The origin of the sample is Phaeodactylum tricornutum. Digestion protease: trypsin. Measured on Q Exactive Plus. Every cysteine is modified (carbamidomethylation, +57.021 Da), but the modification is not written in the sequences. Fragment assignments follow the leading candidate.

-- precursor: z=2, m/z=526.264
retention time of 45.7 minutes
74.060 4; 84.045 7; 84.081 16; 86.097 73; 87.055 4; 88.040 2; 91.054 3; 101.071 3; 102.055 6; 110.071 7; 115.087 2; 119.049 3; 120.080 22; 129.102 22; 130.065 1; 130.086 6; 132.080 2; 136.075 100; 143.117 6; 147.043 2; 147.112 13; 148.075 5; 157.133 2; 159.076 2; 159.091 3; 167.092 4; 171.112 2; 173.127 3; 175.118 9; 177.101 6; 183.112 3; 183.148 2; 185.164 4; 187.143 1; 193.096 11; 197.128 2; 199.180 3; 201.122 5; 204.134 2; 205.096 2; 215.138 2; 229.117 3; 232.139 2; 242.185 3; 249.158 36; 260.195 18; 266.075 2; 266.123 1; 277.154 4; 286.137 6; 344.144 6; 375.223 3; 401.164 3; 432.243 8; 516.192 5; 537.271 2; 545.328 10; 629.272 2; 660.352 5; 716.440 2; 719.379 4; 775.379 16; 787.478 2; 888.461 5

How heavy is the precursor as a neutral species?
1050.513 Da, where the mass equals 2 times (m/z − 1.00728).

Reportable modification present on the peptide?
The answer is no.

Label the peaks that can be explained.
147.11 [y1], 260.20 [y2], 375.22 [y3], 432.24 [y4], 545.33 [y5], 660.35 [y6], 775.38 [y7], 888.46 [y8], 277.15 [b2], 129.10 [y1-18], 130.09 [y1-17], 242.19 [y2-18], 249.16 [a2], 143.12 [internal IG-28], 171.11 [internal IG], 201.12 [internal LD-28], 229.12 [internal LD], 286.14 [internal DIG], 344.14 [internal LDD], 401.16 [internal DDIG], 84.08 [K-17 immonium], 86.10 [L/I immonium], 88.04 [D immonium], 136.08 [Y immonium]

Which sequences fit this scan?
YLDDIGDLK
Posterior probability: 0.90